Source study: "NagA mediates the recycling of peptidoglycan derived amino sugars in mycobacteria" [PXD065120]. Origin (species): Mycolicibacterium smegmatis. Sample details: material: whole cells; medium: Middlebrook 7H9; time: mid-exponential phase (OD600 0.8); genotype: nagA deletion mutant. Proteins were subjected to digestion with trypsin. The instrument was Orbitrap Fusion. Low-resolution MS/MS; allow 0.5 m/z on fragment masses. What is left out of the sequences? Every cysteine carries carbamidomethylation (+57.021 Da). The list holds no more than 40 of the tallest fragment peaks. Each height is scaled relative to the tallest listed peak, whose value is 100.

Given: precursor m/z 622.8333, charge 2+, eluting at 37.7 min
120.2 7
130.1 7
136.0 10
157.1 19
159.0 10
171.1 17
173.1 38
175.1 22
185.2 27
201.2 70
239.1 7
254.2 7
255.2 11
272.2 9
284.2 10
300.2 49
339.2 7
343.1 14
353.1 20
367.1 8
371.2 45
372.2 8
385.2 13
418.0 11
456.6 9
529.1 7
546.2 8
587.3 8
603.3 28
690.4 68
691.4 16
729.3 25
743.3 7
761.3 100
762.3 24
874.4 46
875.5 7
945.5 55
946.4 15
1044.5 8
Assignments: 175.1 y1 +R, 546.2 y5, 603.3 y6 +G, 690.4 y7 +S, 761.3 y8 +A, 874.4 y9 +I, 945.5 y10 +A, 1044.5 y11 +V, 201.2 b2 +SL, 300.2 b3 +V, 371.2 b4 +A, 157.1 y1-H2O, 743.3 y8-H2O, 353.1 b4-H2O, 173.1 a2, 272.2 a3, 372.2 b4 iso1, 691.4 y7 iso1, 762.3 y8 iso1, 875.5 y9 iso1, 946.4 y10 iso1
Putative peptide: SLVAIASGGGQER (almost certain, 99%)
Matched intensity: 75%
Bonds covered: 8 of 12
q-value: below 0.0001
Protein match: NifS-like class-V aminotransferase, probable cysteine desulfurase (MSMEI_1207, I7FFP2)
Protein positions: 219-231